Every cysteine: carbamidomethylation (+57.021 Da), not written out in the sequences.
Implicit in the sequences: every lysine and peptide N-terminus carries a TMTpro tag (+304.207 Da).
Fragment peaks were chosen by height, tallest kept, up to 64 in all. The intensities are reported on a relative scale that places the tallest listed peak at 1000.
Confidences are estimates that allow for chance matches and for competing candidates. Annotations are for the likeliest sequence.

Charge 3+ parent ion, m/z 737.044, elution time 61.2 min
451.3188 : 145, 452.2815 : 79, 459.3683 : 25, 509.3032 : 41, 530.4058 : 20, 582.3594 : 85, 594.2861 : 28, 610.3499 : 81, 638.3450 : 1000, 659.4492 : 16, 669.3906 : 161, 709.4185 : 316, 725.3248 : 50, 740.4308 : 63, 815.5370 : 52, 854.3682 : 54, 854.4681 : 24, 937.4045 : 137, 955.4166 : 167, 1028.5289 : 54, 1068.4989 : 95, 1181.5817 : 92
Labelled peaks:
ion	m/z
y_1 +K	451.3188
y_2 +M	582.3594
y_3 +S	669.3906
y_4 +A	740.4308
y_5 +N	854.4681
y_7 +SS	1028.5289
b_2 +EC	594.2861
b_3 +M	725.3248
b_4 +E	854.3682
b_5 +T	955.4166
b_6 +L	1068.4989
b_7 +L	1181.5817
b_5-H2O	937.4045
Leading candidate: ECMETLLSSNASMK (99%)
PTMs: only the fixed ones; Formula: C79[13C]14H159N19[15N]4O31S3; Calculated monoisotopic mass: 2208.1086 Da; Matched intensity: 41%; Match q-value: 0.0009; Protein match: Golgin subfamily B member 1 (GOLGB1, Q14789); Neutral mass: 2208.110 Da; Stretches of unproven order: E1-C2

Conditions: The origin of the sample is Homo sapiens. The sample: run type: fraction series; extract: whole proteome (no phospho-enrichment); tmt channels: vehicle (DMSO) or ALK inhibitor (AL1), monoculture or coculture with fibroblasts, 4 replicates each; fraction: 16. Protease: trypsin. What were the spectra measured on? Q Exactive.